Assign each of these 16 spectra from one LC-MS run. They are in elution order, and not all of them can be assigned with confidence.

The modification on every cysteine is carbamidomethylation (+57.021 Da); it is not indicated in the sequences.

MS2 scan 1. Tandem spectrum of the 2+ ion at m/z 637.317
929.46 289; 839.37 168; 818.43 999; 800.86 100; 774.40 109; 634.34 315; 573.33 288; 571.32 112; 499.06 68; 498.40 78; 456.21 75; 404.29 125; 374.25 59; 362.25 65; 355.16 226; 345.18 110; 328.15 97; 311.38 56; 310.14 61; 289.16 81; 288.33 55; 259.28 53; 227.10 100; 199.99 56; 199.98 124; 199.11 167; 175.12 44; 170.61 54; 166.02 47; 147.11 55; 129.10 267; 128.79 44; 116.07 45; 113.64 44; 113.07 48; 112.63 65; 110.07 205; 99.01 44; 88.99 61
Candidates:
1. TPEQPSPSTTTK (0.90)
Elemental formula: C53H88N14O22 | Measured neutral mass: 1272.619 Da
Ion assignments: y8 (818.43), y6 (634.34), y9-NH3 (929.46), y1-H2O (129.10), int. PEQ (355.16), b2 (199.11), int. PE (227.10), b3 (328.15), b4 (456.21), b3-H2O (310.14), y1 (147.11)

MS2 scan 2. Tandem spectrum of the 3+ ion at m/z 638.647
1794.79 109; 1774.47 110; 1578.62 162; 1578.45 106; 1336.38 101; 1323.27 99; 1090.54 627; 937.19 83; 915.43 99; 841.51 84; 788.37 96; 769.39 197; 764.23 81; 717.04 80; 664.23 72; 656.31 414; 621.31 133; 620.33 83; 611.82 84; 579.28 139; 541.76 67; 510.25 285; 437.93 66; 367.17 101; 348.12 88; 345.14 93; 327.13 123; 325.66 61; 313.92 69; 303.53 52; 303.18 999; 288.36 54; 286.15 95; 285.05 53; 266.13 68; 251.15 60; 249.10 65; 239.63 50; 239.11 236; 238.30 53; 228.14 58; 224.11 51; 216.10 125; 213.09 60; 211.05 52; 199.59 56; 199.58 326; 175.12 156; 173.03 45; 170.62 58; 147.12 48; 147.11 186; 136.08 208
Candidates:
1. [+42.0106]-STNITHQPSHITHDQR (0.90)
Elemental formula: C79H124N28O28 | Organism: Schistosoma mansoni | Measured neutral mass: 1912.919 Da
Ion assignments: y2 (303.18), y9 (1090.54), y5 (656.31), int. TH (239.11), y6 (769.39), y1 (175.12), int. TN (216.10), b3-H2O (327.13), int. THQ (367.17), y2-NH3 (286.15), b3 (345.14), int. HQ (266.13), int. HI (251.15), b2-H2O (213.09), int. NI (228.14)

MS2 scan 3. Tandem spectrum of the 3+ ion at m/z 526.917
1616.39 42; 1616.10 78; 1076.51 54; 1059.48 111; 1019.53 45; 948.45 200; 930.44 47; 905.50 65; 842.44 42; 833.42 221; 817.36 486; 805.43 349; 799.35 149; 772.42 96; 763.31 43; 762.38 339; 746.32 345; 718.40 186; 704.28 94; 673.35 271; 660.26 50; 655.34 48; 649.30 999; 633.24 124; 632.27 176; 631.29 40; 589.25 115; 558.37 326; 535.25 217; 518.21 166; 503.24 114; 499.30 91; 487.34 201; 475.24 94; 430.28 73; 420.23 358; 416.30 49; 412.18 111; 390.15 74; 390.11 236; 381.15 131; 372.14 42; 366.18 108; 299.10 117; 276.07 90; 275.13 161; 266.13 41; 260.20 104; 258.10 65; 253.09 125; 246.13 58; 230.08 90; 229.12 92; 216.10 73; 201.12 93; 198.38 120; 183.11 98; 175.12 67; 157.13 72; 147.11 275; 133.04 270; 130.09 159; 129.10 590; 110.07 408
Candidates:
1. LDHHQDAINDCLK (0.99)
Elemental formula: C65H103N21O23S | Organism: Schistosoma mansoni | Measured neutral mass: 1577.729 Da
Ion assignments: y5 (649.30), y1-H2O (129.10), b7 (817.36), immonium H (110.07), y3 (420.23), b6 (746.32), y6 (762.38), y1 (147.11), immonium C(cam) (133.04), int. NDC (390.11), y7 (833.42), y4 (535.25), y8 (948.45), y5-NH3 (632.27), int. DHHQ (518.21), int. HH (275.13), y1-NH3 (130.09), b7-H2O (799.35), int. HQD (381.15), int. DH (253.09), b4 (503.24), y9-NH3 (1059.48), b3 (366.18), y2 (260.20), a4 (475.24), a2 (201.12), b2 (229.12), int. ND (230.08), int. DC (276.07), int. DHH (390.15), y9 (1076.51), b8 (930.44), int. HQ (266.13), b5 (631.29)
Another precursor seems to contribute: KLSQTDVSCAALRK (3+), giving y3 (416.30), y4 (487.34), y5 (558.37), b6 (673.35), y6 (718.40), b7 (772.42), y7 (805.43), y9 (1019.53)

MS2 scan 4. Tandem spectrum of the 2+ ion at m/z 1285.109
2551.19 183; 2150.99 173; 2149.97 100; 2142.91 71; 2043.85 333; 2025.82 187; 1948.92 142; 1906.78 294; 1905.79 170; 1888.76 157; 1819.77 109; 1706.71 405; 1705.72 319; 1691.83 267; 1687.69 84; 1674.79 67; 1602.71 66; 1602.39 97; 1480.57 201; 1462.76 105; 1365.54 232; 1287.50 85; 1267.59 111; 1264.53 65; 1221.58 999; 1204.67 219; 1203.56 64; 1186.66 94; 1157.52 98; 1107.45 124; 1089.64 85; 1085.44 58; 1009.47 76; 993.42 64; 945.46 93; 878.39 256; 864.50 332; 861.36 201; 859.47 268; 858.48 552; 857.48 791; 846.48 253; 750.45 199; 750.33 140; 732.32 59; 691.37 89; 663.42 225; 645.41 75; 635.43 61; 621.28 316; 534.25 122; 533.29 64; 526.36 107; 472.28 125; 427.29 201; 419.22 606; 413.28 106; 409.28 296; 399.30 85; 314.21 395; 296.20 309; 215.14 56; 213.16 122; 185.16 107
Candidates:
1. VITIVHSNPKDEENDQESDGNTK (0.99)
Elemental formula: C105H169N31O44 | Measured neutral mass: 2568.203 Da
Ion assignments: y4 (419.22), y15 iso1 (1706.71), b3 (314.21), y18 (2043.85), b8 (864.50), y15 (1705.72), y6 (621.28), b3-H2O (296.20), b4-H2O (409.28), y17 (1906.78), b15 (1691.83), y8 (878.39), b8-H2O (846.48), y12 (1365.54), b6 (663.42), b11 (1204.67), y13 (1480.57), b4 (427.29), y8-NH3 (861.36), b7 (750.45), y18-H2O (2025.82), b19 (2150.99), y17-H2O (1888.76), b17 (1948.92), y7 (750.33), y10 (1107.45), b2 (213.16), y5 (534.25), y16 (1819.77), b5 (526.36), a2 (185.16), b13 (1462.76), b11-H2O (1186.66), a4 (399.30), b10 (1089.64), y15-H2O (1687.69), b18-H2O++ (1009.47), b6-H2O (645.41), y19 (2142.91), b15-NH3 (1674.79), y9 (993.42), a6 (635.43), y7-H2O (732.32), int. IT (215.14)

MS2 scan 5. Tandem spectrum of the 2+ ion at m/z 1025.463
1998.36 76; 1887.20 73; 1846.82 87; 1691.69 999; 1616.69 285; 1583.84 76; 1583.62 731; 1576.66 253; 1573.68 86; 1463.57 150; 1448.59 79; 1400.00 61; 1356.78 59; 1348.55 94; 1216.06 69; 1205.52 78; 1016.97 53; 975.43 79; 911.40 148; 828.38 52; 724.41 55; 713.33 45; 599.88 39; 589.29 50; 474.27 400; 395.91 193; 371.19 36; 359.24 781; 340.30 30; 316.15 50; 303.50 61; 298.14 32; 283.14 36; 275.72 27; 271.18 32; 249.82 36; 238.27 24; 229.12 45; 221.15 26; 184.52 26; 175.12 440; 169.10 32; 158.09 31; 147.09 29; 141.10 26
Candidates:
1. LDSTPANETECSRDDALR (0.90)
Elemental formula: C80H132N26O35S | Measured neutral mass: 2048.911 Da
Ion assignments: b15 (1691.69), y3 (359.24), y1 (175.12), y4 (474.27), y14-NH3 (1616.69), b14 (1576.66), y16++ (911.40), y8-NH3 (975.43), y10-NH3 (1205.52), b8 (828.38), b3 (316.15), y5 (589.29), b2 (229.12), int. PAN (283.14), int. PA (169.10), y2-NH3 (271.18), b3-H2O (298.14), y1-NH3 (158.09), int. PA-CO (141.10)

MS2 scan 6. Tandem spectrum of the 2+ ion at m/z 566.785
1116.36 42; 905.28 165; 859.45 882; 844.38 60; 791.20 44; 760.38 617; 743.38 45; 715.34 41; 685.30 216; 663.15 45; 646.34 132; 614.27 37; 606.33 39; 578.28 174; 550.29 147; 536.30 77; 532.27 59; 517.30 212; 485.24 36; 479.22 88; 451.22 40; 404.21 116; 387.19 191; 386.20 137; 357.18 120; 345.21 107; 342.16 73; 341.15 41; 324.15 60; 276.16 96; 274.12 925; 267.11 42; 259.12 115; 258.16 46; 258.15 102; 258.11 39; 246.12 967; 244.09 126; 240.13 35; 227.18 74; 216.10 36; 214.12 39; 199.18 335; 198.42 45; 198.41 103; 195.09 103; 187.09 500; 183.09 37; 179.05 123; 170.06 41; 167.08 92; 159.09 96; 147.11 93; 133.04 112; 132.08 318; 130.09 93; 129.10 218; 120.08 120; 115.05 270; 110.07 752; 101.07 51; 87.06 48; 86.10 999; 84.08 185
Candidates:
1. SWVNELQEK (0.99)
Elemental formula: C50H77N13O17 | Measured neutral mass: 1131.555 Da
Ion assignments: immonium L/I (86.10), a2 (246.12), b2 (274.12), y7 (859.45), y6 (760.38), y1-H2O (129.10), y4 (517.30), y3-NH3 (387.19), immonium K-NH3 (84.08), y3-H2O (386.20), y5 (646.34), int. NE (244.09), int. NEL (357.18), y3 (404.21), y2-H2O (258.15), y2 (276.16), immonium W (159.09), y1-NH3 (130.09), y1 (147.11), immonium Q (101.07), immonium N (87.06), int. QE (258.11), int. VN (214.12), int. NELQ (485.24), int. NE-CO (216.10)
Another precursor seems to contribute: HGFHVHEFGDTTNGCTSAGAHFNPTK (5+), giving b2 (195.09), b3 (342.16), y3 (345.21), b4 (479.22), b5 (578.28), y5 (606.33), b6 (715.34), b7 (844.38)

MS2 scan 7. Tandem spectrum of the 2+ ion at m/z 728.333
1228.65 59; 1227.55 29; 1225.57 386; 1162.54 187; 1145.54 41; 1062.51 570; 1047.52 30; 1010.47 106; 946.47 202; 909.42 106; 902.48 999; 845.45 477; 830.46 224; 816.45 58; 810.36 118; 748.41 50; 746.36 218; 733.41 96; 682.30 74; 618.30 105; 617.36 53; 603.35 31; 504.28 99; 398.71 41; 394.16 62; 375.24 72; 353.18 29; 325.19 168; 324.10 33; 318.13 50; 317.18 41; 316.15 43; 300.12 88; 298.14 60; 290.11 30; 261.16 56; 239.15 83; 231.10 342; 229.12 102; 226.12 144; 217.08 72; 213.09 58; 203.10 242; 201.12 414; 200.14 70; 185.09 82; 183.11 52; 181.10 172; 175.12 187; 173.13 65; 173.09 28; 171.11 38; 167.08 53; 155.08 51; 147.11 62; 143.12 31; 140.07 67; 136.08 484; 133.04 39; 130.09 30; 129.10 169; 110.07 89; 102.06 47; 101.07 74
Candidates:
1. TEYCGPMIESLR (0.99)
Elemental formula: C61H98N16O21S2 | Measured neutral mass: 1454.651 Da
Ion assignments: y8 (902.48), y9 (1062.51), immonium Y (136.08), y7 (845.45), int. SL (201.12), y10 (1225.57), b2 (231.10), a2 (203.10), y1 (175.12), y4 (504.28), y3 (375.24), int. ES (217.08), int. SL-CO (173.13), b3 (394.16), b2-H2O (213.09), y5 (617.36), int. SL-H2O (183.11), int. GP (155.08), y6 (748.41), immonium E (102.06), immonium C(cam) (133.04), int. YC (324.10)

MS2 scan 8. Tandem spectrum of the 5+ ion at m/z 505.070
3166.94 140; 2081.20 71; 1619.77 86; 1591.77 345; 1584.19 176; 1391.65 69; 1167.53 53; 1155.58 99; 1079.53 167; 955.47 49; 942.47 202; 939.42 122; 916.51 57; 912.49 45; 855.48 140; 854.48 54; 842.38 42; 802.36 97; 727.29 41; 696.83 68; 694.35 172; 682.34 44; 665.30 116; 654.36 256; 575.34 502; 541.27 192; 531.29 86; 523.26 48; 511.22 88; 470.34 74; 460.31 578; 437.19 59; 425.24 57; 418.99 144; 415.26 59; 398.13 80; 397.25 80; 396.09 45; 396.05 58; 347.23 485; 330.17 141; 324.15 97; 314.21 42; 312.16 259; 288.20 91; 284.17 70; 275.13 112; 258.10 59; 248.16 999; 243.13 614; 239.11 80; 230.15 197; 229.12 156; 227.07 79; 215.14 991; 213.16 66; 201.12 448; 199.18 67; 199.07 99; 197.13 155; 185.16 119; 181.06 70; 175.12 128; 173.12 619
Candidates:
1. LESILTTHHHLDHAGGNLDLVTK (0.90)
Elemental formula: C110H177N33O35 | Measured neutral mass: 2520.314 Da
Ion assignments: y2 (248.16), a2 (215.14), b2 (243.13), y4 (460.31), y5 (575.34), y3 (347.23), int. SI (201.12), b3-H2O (312.16), y2-H2O (230.15), b20-NH3++ (1079.53), int. LD (229.12), b3 (330.17), int. LV-CO (185.16), int. HH (275.13), int. TH (239.11), int. LV (213.16), int. SILT (415.26), y9 (916.51), b4-H2O (425.24), int. SIL (314.21)

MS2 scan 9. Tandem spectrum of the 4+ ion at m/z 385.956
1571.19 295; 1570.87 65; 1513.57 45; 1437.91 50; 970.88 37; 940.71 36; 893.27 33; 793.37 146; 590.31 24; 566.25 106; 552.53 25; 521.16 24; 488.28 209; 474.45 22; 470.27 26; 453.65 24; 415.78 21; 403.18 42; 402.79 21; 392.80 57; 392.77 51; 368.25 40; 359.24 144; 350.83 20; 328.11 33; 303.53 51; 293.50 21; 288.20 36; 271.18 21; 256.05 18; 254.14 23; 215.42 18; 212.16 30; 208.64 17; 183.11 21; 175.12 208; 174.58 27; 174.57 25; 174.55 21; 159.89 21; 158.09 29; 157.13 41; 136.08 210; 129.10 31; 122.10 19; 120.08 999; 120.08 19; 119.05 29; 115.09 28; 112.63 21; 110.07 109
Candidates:
1. HQHYLNIFEALR (0.99)
Elemental formula: C71H105N21O18 | Measured neutral mass: 1539.795 Da
Ion assignments: immonium F (120.08), immonium Y (136.08), y4 (488.28), y1 (175.12), b6 (793.37), y3 (359.24), immonium H (110.07), b4 (566.25), b3 (403.18), y2 (288.20), y1-NH3 (158.09), y4-H2O (470.27), y2-NH3 (271.18)

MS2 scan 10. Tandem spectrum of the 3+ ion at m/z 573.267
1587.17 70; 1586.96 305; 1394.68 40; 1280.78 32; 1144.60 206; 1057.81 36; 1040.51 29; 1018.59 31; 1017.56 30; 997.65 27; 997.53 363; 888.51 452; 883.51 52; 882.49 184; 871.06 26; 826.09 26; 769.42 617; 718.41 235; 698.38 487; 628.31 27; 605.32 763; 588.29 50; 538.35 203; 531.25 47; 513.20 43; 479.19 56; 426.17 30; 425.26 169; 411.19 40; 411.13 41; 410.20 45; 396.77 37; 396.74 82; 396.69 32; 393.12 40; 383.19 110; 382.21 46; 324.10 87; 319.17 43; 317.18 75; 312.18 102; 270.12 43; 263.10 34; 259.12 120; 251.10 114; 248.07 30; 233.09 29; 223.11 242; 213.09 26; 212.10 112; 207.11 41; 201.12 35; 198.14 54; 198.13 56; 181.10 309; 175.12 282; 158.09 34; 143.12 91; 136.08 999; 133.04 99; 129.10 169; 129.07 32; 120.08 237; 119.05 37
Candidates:
1. YCSYFDIACLLHR (0.99)
Elemental formula: C77H112N20O21S2 | Measured neutral mass: 1716.779 Da
Ion assignments: immonium Y (136.08), y6 (769.42), y5 (698.38), y8 (997.53), y1 (175.12), int. SY-CO (223.11), immonium F (120.08), y9 (1144.60), y4 (538.35), y7 (882.49), y3 (425.26), int. SY (251.10), y2 (312.18), immonium C(cam) (133.04), b2 (324.10), int. SYFD (513.20), b3 (411.13), b3-H2O (393.12), int. FD (263.10), y1-NH3 (158.09), int. YFD (426.17), int. CS (248.07), int. SY-H2O (233.09)

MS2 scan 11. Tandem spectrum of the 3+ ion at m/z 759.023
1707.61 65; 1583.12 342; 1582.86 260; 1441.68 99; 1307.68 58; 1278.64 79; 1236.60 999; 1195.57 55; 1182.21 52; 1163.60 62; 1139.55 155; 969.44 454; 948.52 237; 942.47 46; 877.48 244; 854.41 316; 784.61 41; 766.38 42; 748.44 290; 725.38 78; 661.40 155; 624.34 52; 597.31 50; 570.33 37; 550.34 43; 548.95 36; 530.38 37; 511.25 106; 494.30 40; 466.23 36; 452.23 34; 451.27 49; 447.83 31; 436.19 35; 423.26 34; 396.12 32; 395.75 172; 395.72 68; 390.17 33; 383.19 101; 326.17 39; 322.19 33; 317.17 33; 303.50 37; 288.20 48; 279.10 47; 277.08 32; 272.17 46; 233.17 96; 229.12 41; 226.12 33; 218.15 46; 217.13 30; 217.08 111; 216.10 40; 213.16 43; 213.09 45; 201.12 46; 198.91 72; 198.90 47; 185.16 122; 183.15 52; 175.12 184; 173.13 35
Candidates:
1. FLSNGMM[+15.9949]ELPGIDEQQFFR (0.45)
2. FLSNGM[+15.9949]MELPGIDEQQFFR (0.45)
Measured neutral mass: 2274.047 Da
Ion assignments, assuming the first: y10 (1236.60), y7 (969.44), y6 (854.41), y1 (175.12), y9 (1139.55), int. PGID (383.19), a2 (233.17), y5 (725.38), y4 (597.31), y3-NH3 (452.23), y2 (322.19), int. M[+15.9949]EL (390.17)
Another precursor seems to contribute: LVPDLNAIYDSQAESPIYLR (3+), giving b2 (213.16), y2 (288.20), y3 (451.27), y5 (661.40), y6 (748.44), y7 (877.48), y8 (948.52), y10 (1163.60), y11 (1278.64)

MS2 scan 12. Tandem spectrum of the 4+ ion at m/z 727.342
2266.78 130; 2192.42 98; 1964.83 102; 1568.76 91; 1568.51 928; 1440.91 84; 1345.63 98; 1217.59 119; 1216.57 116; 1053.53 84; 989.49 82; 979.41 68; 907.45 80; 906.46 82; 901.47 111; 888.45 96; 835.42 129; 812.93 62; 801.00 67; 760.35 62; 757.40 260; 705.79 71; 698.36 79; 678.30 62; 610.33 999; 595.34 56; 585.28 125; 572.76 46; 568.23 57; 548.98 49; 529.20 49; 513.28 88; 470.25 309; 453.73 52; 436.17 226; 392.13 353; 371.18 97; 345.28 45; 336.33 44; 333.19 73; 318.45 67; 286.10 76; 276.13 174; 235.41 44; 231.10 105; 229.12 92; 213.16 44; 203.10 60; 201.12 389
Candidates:
1. FQCPLCNGLTEVAAEYFAHLDHTGR (0.90)
Elemental formula: C127H188N36O39S2 | Organism: Schistosoma mansoni | Measured neutral mass: 2905.339 Da
Ion assignments: y4 (470.25), b3 (436.17), b2 (276.13), y7 (835.42), y5 (585.28), y11 (1345.63), int. CPL (371.18), y8-H2O (888.45), y14-H2O (1568.76), y9 (1053.53), y8 (906.46), y6 (698.36), y3 (333.19), y8++ (453.73)

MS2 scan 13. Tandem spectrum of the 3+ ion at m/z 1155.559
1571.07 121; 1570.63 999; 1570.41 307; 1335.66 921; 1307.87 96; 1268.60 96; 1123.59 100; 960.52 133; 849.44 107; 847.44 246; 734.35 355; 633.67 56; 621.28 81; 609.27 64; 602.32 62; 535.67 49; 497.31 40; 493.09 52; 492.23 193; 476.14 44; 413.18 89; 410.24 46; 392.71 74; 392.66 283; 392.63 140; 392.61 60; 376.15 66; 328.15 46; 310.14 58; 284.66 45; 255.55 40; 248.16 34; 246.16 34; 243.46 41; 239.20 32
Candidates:
1. ISTPEWPLFHSTDGFVSNNPDYLILEDETK (0.90)
Elemental formula: C158H230N36O52 | Organism: Schistosoma mansoni | Measured neutral mass: 3463.655 Da
Ion assignments: y11 (1335.66), y6 (734.35), y7 (847.44), y4 (492.23), y8 (960.52), y9 (1123.59), int. PEW (413.18), y5 (621.28), int. PDY (376.15), int. PDYLI (602.32), int. TPE-H2O (310.14), int. TPE (328.15), y2 (248.16)

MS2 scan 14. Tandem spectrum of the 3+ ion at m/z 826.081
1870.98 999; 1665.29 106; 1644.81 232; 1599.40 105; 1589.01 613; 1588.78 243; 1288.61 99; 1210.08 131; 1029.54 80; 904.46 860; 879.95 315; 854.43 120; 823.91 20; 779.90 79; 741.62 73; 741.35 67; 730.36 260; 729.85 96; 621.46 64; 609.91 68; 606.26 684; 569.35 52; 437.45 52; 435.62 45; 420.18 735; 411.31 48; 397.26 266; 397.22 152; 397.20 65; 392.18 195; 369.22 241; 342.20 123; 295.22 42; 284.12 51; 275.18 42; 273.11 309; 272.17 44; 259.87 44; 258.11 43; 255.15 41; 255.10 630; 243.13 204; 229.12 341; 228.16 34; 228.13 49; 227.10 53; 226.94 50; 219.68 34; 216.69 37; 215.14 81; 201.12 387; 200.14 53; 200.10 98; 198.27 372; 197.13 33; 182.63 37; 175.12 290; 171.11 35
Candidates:
1. [+42.0106]-TEFWIISVPGERDPNQVYQR (0.90)
Elemental formula: C112H166N30O34 | Organism: Schistosoma mansoni | Measured neutral mass: 2475.221 Da
Ion assignments: y16 (1870.98), y7 (904.46), b3 (420.18), b4 (606.26), b2-H2O (255.10), int. IS (201.12), b2 (273.11), y1 (175.12), y14 (1644.81), a3 (392.18), y12++ (729.85), int. QV-CO (200.14), int. PGE (284.12), int. QV (228.13), int. VP (197.13)

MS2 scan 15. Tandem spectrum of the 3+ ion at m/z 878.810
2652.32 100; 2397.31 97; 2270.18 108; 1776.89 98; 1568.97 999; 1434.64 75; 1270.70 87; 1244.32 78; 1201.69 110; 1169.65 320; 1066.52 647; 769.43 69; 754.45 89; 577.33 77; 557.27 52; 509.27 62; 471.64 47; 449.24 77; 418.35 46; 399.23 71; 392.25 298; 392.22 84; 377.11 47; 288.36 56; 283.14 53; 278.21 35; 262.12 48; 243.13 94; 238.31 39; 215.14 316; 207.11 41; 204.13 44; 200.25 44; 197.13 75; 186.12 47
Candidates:
1. EILNGKVPVLFNMICESLKGSTGK (0.90)
Elemental formula: C116H196N30O35S2 | Measured neutral mass: 2633.408 Da
Ion assignments: y10 (1066.52), a2 (215.14), b2 (243.13), b7 (754.45), y4 (392.22), y6 (577.33), y5 (449.24), int. NGKV (399.23), b5-H2O (509.27), int. CES (377.11), y2-H2O (186.12), y2 (204.13)

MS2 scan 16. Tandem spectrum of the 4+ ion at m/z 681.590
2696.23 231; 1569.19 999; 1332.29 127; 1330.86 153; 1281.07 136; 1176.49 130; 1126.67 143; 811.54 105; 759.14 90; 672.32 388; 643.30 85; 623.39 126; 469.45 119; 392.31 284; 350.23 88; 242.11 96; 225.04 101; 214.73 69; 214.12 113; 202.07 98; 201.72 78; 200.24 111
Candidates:
1. NVATSLDFYQALARTVWDHLCSR (0.60)
Measured neutral mass: 2722.331 Da
Ion assignments: y5 (672.32), b2 (214.12)

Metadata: The sample originates from Schistosoma mansoni. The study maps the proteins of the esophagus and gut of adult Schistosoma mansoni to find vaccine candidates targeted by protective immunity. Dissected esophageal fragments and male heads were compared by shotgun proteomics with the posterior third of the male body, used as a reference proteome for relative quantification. The sample: material: esophageal fragment; time: adult, 45 days after mouse infection. Proteins were proteolysed with trypsin.